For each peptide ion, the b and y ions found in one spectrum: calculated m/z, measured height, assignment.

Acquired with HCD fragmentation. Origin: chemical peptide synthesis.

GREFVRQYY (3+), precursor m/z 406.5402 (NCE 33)
(182.0812 60) (y1), (214.1299 7) (b2), (343.1725 18) (b3), (373.2088 100) (b6^2), (437.2381 68) (b7^2),
(490.2408 26) (b4), (518.7698 12) (b8^2), (589.3093 17) (b5), (728.3726 10) (y5), (745.4104 5) (b6),
(873.4689 4) (b7)

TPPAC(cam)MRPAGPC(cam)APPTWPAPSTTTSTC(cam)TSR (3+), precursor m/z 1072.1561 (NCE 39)
(175.1190 22) (y1), (199.1077 19) (b2), (296.1605 24) (b3), (523.2293 7) (y4), (599.7720 9) (y11^2),
(624.2770 7) (y5), (635.2906 7) (y12^2), (684.3045 8) (b13^2), (711.3090 15) (y6), (812.3567 17) (y7),
(814.3698 7) (b7), (913.4044 13) (y8), (1014.4520 16) (y9), (1039.4812 7) (b10), (1101.4841 18) (y10),
(1198.5369 69) (y11), (1269.5740 26) (y12), (1296.5646 12) (b12), (1366.6267 100) (y13), (1367.6017 78) (b13),
(1552.7061 8) (y14)

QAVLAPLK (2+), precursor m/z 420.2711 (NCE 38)
(147.1128 42) (y1), (260.1969 17) (y2), (357.2496 100) (y3), (483.2926 33) (b5), (580.3453 4) (b6)

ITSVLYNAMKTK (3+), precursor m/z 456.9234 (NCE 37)
(147.1128 100) (y1), (215.1390 33) (b2), (248.1605 35) (y2), (376.2554 33) (y3), (507.2959 25) (y4),
(578.3331 26) (y5), (692.3760 49) (y6), (855.4393 47) (y7), (968.5234 25) (y8), (1067.5918 6) (y9)

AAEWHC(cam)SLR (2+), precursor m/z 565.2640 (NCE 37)
(143.0815 39) (b2), (175.1190 29) (y1), (272.1241 15) (b3), (288.2030 4) (y2), (336.6660 60) (y5^2),
(375.2350 23) (y3), (429.7056 17) (y6^2), (458.2034 2) (b4), (494.2269 5) (y7^2), (529.7454 8) (y8^2),
(535.2657 94) (y4), (595.2623 1) (b5), (672.3246 100) (y5), (755.2930 1) (b6), (842.3250 1) (b7),
(858.4039 48) (y6), (987.4465 19) (y7), (1058.4836 4) (y8)

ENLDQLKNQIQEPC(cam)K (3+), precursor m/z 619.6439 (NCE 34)
(147.1128 10) (y1), (244.0928 34) (b2), (307.1435 16) (y2), (357.1768 8) (b3), (404.1962 100) (y3),
(572.7926 6) (y9^2), (661.2974 24) (y5), (727.3677 24) (b12^2), (750.8774 23) (y12^2), (774.3815 14) (y6),
(807.4194 6) (y13^2), (1016.4830 19) (y8)

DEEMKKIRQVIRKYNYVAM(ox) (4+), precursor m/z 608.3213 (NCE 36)
(166.0532 100) (y1), (237.0903 47) (y2), (245.0768 30) (b2), (336.1588 1) (y3), (374.1194 16) (b3),
(505.1599 1) (b4), (515.7711 2) (b8^2), (557.3117 1) (y13^3), (579.8004 1) (b9^2), (587.3079 1) (y9^2),
(606.6733 1) (b14^3), (629.3347 1) (b10^2), (644.6876 5) (b15^3), (699.0421 13) (b16^3), (729.4027 1) (y17^3),
(732.0649 13) (b17^3), (755.7440 8) (b18^3), (763.9272 1) (b12^2), (772.4169 1) (y18^3), (966.5278 3) (b15^2),
(1048.0594 2) (b16^2)

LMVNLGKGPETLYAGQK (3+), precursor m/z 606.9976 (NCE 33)
(147.1128 16) (y1), (245.1318 73) (b2), (275.1714 7) (y2), (283.6503 1) (y5^2), (332.1928 30) (y3),
(340.1923 1) (y6^2), (344.2002 6) (b3), (403.2299 37) (y4), (458.2432 6) (b4), (503.7638 4) (y9^2),
(532.2745 1) (y10^2), (566.2933 39) (y5), (571.3272 2) (b5), (596.3220 20) (y11^2), (624.8328 41) (y12^2),
(679.3774 15) (y6), (681.3748 35) (y13^2), (738.3963 61) (y14^2), (780.4250 19) (y7), (787.9305 71) (y15^2),
(853.4507 19) (y16^2), (909.4677 5) (y8), (1006.5204 34) (y9), (1063.5419 100) (y10), (1191.6368 9) (y11),
(1248.6583 22) (y12), (1361.7423 4) (y13)

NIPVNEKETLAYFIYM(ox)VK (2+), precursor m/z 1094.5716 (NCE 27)
(228.1343 6) (b2), (246.1812 3) (y2), (393.2166 4) (y3), (556.2800 5) (y4), (667.3409 2) (b6),
(669.3640 2) (y5), (760.3932 2) (b13^2), (816.4324 6) (y6), (882.9475 4) (y14^2), (924.4785 2) (b8),
(971.9846 3) (b16^2), (979.4957 5) (y7), (981.0081 100) (y16^2), (1037.5500 3) (y17^2), (1050.5328 7) (y8),
(1163.6169 2) (y9), (1264.6646 5) (y10), (1372.7107 2) (b12), (1393.7072 6) (y11), (1521.8021 5) (y12),
(1650.8447 2) (y13), (1961.0089 4) (y16)